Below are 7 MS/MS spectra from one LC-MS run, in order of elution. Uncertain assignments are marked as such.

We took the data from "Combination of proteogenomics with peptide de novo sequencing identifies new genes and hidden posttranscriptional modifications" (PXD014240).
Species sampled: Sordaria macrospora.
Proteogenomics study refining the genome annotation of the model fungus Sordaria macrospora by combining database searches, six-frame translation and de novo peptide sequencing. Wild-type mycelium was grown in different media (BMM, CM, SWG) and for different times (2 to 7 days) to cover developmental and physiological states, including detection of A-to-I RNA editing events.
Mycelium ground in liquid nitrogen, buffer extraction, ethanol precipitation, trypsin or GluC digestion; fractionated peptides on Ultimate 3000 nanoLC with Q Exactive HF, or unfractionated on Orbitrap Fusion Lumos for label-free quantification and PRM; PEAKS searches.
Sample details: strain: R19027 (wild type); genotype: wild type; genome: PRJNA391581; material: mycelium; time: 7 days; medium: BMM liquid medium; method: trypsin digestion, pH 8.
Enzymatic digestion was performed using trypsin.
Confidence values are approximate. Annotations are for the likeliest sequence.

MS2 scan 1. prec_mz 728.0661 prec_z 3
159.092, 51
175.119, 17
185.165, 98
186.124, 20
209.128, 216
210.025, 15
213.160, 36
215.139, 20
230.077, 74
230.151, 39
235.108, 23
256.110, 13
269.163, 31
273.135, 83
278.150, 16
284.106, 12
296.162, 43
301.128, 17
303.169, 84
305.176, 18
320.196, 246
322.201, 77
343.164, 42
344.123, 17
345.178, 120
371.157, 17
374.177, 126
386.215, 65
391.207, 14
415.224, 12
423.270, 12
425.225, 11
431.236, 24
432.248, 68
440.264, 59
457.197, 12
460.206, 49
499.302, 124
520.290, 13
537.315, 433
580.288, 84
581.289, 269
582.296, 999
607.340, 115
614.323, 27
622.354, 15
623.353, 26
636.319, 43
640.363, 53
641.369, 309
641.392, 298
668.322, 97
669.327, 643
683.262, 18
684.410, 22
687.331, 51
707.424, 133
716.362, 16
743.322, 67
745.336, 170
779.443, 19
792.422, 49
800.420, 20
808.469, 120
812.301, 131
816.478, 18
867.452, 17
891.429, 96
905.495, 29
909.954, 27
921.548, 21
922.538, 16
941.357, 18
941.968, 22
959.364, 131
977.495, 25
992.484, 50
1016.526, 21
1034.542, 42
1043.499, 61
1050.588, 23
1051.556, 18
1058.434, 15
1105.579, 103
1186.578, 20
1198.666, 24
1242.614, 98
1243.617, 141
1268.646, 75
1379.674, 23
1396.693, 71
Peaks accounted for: y1 (175.119) | b2 (230.151) | y5^2 (269.163) | internal N[Deamidated]NL (343.164) | b3 (345.178) | y4 (440.264) | b4 (460.206) | y5-NH3 (520.290) | y5 (537.315) | b6-H2O (669.327) | b6 (687.331) | y7 (707.424) | b7 (800.420) | y8 (808.469) | y9 (921.548) | y10 (1050.588)
Candidate: TKDN[Deamidated]NLLGKFELTGIPPAPR, probability 85%; or TKDNN[Deamidated]LLGKFELTGIPPAPR, probability 10%
The site of the modification is ambiguous.
Precursor error: -1.3 ppm
Explained intensity: 24%

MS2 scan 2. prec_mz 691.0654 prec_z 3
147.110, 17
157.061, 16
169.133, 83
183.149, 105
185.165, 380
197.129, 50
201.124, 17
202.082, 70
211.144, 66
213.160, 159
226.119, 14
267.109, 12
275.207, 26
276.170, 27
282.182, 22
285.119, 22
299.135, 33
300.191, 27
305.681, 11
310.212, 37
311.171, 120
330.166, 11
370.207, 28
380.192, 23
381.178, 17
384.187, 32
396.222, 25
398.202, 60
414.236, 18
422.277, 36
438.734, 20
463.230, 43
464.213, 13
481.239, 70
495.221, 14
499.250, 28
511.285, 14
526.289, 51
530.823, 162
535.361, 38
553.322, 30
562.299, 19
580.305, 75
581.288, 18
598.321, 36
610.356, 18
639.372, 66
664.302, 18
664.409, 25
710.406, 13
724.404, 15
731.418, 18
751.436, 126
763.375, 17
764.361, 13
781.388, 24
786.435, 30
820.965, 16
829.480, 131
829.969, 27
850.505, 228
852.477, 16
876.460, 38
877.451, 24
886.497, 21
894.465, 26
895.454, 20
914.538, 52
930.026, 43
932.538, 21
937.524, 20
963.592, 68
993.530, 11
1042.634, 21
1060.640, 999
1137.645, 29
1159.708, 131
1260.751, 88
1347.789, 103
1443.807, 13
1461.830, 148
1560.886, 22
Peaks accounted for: y1 (147.110) | internal PV-CO (169.133) | internal PI-CO (183.149) | a2 (185.165) | internal PV (197.129) | internal IS (201.124) | internal SN (202.082) | internal PI (211.144) | b2 (213.160) | y2 (275.207) | internal FK (276.170) | b3-H2O (282.182) | internal SNP (299.135) | b3 (300.191) | internal VPI (310.212) | internal NPV (311.171) | internal SEI (330.166) | b4-H2O (396.222) | internal SNPV (398.202) | b4 (414.236) | y3 (422.277) | internal PVNST (499.250) | b5 (511.285) | internal PIVSE (526.289) | y9^2 (530.823) | y4 (535.361) | internal PVNSTV (598.321) | b6 (610.356) | internal PIVSEI (639.372) | y5 (664.409) | b7 (724.404) | y13^2 (731.418) | y6 (751.436) | y15-NH3^2 (820.965) | y15^2 (829.480) | y7 (850.505) | y16^2 (886.497) | b9-H2O (894.465) | b9-NH3 (895.454) | y17^2 (930.026) | y8 (963.592) | b10-H2O (993.530) | y9-H2O (1042.634) | y9 (1060.640) | y10 (1159.708) | y11 (1260.751) | y12 (1347.789) | y13-H2O (1443.807) | y13 (1461.830) | y14 (1560.886)
Candidate: VISNPVNSTVPIVSEIFKK, probability 99%
Precursor error: +0.9 ppm
Explained intensity: 83%
Taxon: Sordaria macrospora

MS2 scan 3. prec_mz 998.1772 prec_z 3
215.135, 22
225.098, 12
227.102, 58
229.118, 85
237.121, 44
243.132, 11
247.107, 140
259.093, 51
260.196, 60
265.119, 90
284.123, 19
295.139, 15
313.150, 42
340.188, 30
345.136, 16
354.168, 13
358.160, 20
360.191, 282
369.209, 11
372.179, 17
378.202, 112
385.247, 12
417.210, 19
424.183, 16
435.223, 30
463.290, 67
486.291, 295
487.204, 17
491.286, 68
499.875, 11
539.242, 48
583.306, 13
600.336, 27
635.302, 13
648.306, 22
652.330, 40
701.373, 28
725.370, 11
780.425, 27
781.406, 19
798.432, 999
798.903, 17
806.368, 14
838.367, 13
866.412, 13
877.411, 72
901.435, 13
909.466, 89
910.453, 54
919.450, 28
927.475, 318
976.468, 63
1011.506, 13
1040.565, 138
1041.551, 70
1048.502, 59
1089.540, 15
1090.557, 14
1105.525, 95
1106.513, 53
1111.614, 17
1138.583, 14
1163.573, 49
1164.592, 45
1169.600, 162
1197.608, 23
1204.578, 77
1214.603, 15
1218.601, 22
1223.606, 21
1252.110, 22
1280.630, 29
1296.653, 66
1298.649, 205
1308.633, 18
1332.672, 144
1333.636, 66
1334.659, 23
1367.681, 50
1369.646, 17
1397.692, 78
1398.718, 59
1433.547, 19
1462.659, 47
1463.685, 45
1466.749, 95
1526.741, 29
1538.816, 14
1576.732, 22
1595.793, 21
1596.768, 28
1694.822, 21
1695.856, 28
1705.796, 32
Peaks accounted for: internal EP (227.102) | internal LN[Deamidated] (229.118) | a2 (237.121) | internal EL (243.132) | b2-H2O (247.107) | internal EE (259.093) | y2 (260.196) | b2 (265.119) | internal PTN-H2O (295.139) | internal PTN (313.150) | internal LEP (340.188) | internal EVE (358.160) | b3-H2O (360.191) | b3 (378.202) | a4 (463.290) | y4 (486.291) | internal EVEE (487.204) | b4 (491.286) | internal PTNPE (539.242) | y5-NH3 (583.306) | y5 (600.336) | internal PTNPEL (652.330) | y6 (701.373) | b14-NH3^2 (725.370) | y7-H2O (780.425) | y7-NH3 (781.406) | y7 (798.432) | y8-H2O (909.466) | y8-NH3 (910.453) | y17-NH3^2 (919.450) | y8 (927.475) | y9 (1040.565) | b20-NH3^2 (1089.540) | b10 (1138.583) | y10 (1169.600) | y22-NH3^2 (1214.603) | y11-H2O (1280.630) | b12 (1296.653) | y11 (1298.649) | b13 (1367.681) | y12 (1397.692) | b14 (1466.749) | y13 (1526.741) | b15 (1595.793)
Candidate: YTLIGPLN[Deamidated]HQSAAVEVEELEPTNPELK, probability 70%; or YTLIGPLNHQ[Deamidated]SAAVEVEELEPTNPELK, probability 20%
The site of the modification is ambiguous.
Taxon: Sordaria macrospora

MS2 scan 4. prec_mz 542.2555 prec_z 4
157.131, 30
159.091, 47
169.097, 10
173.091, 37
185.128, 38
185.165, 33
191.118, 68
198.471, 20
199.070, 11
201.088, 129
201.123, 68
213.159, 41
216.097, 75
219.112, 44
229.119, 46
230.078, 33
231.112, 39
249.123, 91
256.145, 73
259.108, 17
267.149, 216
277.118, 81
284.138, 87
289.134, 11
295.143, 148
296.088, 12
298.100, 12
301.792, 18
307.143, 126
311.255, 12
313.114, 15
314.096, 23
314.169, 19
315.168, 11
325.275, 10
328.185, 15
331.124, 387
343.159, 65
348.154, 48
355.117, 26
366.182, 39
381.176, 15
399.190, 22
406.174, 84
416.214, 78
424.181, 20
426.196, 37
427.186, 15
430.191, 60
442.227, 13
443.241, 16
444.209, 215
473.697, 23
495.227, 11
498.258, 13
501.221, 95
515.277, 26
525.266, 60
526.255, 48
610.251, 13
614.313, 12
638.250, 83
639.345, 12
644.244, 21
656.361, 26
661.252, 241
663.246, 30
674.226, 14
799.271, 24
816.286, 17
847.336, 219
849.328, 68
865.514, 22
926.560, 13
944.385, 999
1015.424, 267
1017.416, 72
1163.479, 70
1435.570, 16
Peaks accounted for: imm W (159.091) | internal AP (169.097) | internal AE-CO (173.091) | internal LA (185.128) | internal IV-CO (185.165) | internal FA-CO (191.118) | b2-NH3 (199.070) | internal AE (201.088) | internal DI-CO (201.123) | internal IV (213.159) | b2 (216.097) | internal FA (219.112) | internal DI (229.119) | internal ND (230.078) | internal EF-CO (249.123) | internal PW-CO (256.145) | internal EF-H2O (259.108) | internal FF-CO (267.149) | internal EF (277.118) | internal PW (284.138) | y2-H2O (289.134) | internal FF (295.143) | y2 (307.143) | b3-H2O (313.114) | b3-NH3 (314.096) | internal LAE (314.169) | internal DIV (328.185) | b3 (331.124) | internal NDI (343.159) | internal AEF (348.154) | internal C[Carbamidomethyl]GH (355.117) | internal FFA (366.182) | a4 (416.214) | b4-H2O (426.196) | b4-NH3 (427.186) | internal NDIV (442.227) | b4 (444.209) | internal AEFF (495.227) | y4 (501.221) | b5-H2O (525.266) | b5-NH3 (526.255) | internal PWC[Carbamidomethyl]GH (638.250) | b6 (656.361) | y5 (661.252) | y6 (847.336) | y7 (944.385) | y8 (1015.424)
Candidate: TNDIVLAEFFAPWC[Carbamidomethyl]GHC[Carbamidomethyl]K at M+1, probability 99%
Explained intensity: 84%
Taxon: Sordaria macrospora

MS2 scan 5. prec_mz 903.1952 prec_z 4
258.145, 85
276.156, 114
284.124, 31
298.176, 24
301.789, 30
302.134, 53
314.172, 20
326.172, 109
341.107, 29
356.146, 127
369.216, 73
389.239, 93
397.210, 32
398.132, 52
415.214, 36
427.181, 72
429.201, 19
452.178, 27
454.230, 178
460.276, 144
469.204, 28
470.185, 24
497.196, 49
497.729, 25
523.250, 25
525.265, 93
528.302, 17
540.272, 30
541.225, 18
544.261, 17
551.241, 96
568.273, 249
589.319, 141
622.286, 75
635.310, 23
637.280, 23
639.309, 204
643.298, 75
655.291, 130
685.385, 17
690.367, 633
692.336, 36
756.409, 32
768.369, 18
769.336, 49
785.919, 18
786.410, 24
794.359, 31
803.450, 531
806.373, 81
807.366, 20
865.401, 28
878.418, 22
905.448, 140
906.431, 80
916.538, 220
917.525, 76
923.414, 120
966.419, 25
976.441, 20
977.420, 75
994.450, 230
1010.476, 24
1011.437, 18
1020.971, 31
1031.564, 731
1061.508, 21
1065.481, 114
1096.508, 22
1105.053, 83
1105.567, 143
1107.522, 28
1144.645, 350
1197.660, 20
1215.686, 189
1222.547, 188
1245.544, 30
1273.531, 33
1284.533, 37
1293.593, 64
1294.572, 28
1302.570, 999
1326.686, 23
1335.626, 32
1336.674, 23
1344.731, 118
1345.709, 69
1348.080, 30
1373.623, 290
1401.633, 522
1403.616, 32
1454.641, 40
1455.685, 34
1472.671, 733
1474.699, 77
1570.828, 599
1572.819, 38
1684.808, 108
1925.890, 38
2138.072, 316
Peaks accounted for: y2-H2O (258.145) | y2 (276.156) | internal APD (284.124) | internal TEA (302.134) | internal EAL (314.172) | internal PDI (326.172) | internal GD[Dehydrated]EG (341.107) | internal PEE (356.146) | y3 (389.239) | internal APDI (397.210) | internal PEEA (427.181) | internal EALD (429.201) | internal PDIQ (454.230) | y4 (460.276) | internal QNPE (469.204) | internal NPEE (470.185) | internal PDIQN (568.273) | y5 (589.319) | b6 (635.310) | internal PEEALD (655.291) | y6 (690.367) | b7 (692.336) | y14^2 (785.919) | y7-NH3 (786.410) | y7 (803.450) | b8 (806.373) | b9 (905.448) | y8 (916.538) | y9 (1031.564) | y20^2 (1105.053) | y10 (1144.645) | y11-H2O (1197.660) | y11 (1215.686) | b13 (1245.544) | b14 (1302.570) | y12 (1344.731) | b15 (1401.633) | b16-H2O (1454.641) | b16 (1472.671) | y14 (1570.828) | b20 (1925.890) | y19 (2138.072)
Candidate: KYGQSAGNVGD[Dehydrated]EGGVAPDIQNPEEALDLITEAIEK, probability 75%; or KYGQSAGNVGDE[Dehydrated]GGVAPDIQNPEEALDLITEAIEK, probability 10%; or something unlisted, probability 15%
The site of the modification is ambiguous.
Taxon: Sordaria macrospora

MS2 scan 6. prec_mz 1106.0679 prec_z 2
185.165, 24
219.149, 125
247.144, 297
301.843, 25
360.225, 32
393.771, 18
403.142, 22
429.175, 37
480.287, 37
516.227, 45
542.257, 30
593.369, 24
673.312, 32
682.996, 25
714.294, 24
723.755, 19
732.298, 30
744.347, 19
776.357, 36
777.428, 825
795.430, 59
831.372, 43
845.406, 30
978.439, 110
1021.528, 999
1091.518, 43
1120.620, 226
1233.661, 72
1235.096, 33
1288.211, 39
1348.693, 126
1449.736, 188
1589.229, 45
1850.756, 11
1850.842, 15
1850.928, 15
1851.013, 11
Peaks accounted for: a2 (219.149) | b2 (247.144) | b3 (360.225) | internal TDDA (403.142) | internal PEW[Oxidation] (429.175) | y4 (480.287) | internal PEW[Oxidation]L (542.257) | y5 (593.369) | b6-H2O (673.312) | b7-H2O (744.347) | internal PEW[Oxidation]LSF (776.357) | y6-H2O (777.428) | y6 (795.430) | b8-H2O (845.406) | b9 (978.439) | y8 (1021.528) | b10 (1091.518) | y9 (1120.620) | y10 (1233.661) | y11 (1348.693) | y12 (1449.736)
Candidate: VFITDDATDLVPEW[Oxidation]LSFVK, probability 75%; or something unlisted, probability 25%

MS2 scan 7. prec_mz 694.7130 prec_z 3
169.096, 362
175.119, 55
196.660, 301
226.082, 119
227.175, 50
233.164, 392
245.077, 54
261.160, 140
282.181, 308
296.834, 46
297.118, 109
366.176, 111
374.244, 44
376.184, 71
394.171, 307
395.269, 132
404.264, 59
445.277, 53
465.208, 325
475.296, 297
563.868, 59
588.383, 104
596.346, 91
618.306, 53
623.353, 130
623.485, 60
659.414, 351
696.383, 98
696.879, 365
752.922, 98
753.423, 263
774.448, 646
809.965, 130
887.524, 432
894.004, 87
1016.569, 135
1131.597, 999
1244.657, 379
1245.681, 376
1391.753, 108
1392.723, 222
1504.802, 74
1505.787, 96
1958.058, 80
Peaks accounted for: internal AP (169.096) | y1 (175.119) | b2 (226.082) | internal II (227.175) | internal IF-CO (233.164) | internal DE (245.077) | internal IF (261.160) | internal PAI (282.181) | b3 (297.118) | a4 (366.176) | internal IIF (374.244) | internal FID (376.184) | b4 (394.171) | y3 (404.264) | internal AIIF (445.277) | b5 (465.208) | y4 (475.296) | y5 (588.383) | y6 (659.414) | y12^2 (696.383) | y13^2 (752.922) | y7 (774.448) | y8 (887.524) | y9 (1016.569) | y10 (1131.597) | y12 (1391.753)
Candidate: [Glu->pyro-Glu]-ENAPAIIFIDEIDAIATKR, probability 70%; or something unlisted, probability 30%